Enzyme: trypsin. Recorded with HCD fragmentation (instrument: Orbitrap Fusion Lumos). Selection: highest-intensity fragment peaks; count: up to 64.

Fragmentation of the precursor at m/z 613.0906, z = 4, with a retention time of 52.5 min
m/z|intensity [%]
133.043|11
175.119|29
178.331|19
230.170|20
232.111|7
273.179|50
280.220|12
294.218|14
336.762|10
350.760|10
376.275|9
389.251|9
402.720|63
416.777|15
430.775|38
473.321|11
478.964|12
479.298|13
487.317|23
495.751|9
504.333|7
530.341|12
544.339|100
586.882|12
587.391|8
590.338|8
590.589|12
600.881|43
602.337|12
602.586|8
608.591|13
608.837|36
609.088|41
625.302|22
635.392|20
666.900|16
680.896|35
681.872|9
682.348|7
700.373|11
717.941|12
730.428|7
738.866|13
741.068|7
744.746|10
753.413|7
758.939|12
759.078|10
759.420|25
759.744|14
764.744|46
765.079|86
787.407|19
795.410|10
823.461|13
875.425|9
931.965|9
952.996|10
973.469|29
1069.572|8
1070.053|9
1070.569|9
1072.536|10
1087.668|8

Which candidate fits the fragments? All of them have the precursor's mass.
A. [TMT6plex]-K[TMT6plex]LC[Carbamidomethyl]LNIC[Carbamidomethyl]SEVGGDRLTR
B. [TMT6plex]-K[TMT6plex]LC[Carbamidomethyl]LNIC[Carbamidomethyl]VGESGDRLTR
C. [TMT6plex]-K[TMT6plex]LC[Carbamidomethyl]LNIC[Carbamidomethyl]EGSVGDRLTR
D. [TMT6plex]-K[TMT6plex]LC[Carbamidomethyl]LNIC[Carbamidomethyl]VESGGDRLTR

Answer: B
Matches (b and y ions) = 18 for A, 23 for B, 18 for C and 20 for D.

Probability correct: 99%
Explained peaks:
y1: 175.119
y3: 389.251
y4^2: 273.179
y7^2: 402.720
y9^2: 495.751
y11^2: 625.302
y13^2: 738.866
y14^2: 795.410
y15^2: 875.425
y16^2: 931.965
b1^2: 294.218
b2^2: 350.760
b3^2: 430.775
b4^2: 487.317
b5: 1087.668
b5^2: 544.339
b6^2: 600.881
b7^2: 680.896
b8^2: 730.428
b9^2: 758.939
b10^2: 823.461
b13^2: 952.996
b16^3: 759.078
y6-NH3: 700.373
y7-NH3: 787.407
y9-NH3: 973.469
y10-NH3: 1072.536
p-H2O^4: 608.591
p-NH3^4: 608.837
imm(C(cam)): 133.043
whole tag: 230.170
p-NH3^4 13C: 609.088